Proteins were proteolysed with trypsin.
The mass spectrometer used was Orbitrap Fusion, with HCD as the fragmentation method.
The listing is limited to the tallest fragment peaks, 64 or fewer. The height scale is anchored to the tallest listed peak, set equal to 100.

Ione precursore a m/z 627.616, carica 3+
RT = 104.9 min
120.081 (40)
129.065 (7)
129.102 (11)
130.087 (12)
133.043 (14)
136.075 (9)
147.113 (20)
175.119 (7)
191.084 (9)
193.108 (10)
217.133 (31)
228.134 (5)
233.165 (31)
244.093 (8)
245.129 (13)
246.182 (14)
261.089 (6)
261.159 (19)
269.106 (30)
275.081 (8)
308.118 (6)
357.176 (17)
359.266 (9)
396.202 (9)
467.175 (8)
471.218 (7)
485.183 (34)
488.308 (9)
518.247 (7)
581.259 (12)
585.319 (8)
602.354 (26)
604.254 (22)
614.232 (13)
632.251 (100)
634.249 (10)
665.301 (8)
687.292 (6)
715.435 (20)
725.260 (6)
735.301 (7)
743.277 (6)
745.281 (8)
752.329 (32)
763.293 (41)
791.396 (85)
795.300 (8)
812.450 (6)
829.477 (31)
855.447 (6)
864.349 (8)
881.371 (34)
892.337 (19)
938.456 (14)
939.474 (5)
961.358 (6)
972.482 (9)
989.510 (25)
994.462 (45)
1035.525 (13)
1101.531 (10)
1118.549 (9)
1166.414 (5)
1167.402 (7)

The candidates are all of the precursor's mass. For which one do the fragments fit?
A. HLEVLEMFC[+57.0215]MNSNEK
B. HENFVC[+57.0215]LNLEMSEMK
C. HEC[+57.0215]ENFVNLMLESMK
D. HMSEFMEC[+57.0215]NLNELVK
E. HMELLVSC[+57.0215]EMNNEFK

It's D: HMSEFMEC[+57.0215]NLNELVK.

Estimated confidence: 99%
Fragment matches: y1 = 147.113; y2 = 246.182; y3 = 359.266; y4 = 488.308; y5 = 602.354; y6 = 715.435; y7 = 829.477; y8 = 989.510; y9 = 1118.549; b2 = 269.106; b4 = 485.183; b5 = 632.251; b6 = 763.293; b7 = 892.337; b9 = 1166.414; y1-H2O = 129.102; y1-NH3 = 130.087; y5-NH3 = 585.319; y7-NH3 = 812.450; y8-NH3 = 972.482; y9-NH3 = 1101.531; b4-H2O = 467.175; b5-H2O = 614.232; b6-H2O = 745.281; a5 = 604.254; a6 = 735.301; int(NL) = 228.134; int(NE) = 244.093; int(ME) = 261.089; int(C[+57.0215]N) = 275.081; int(LNE) = 357.176; int(NLNE) = 471.218; Imm-F = 120.081; Imm-C(cam) = 133.043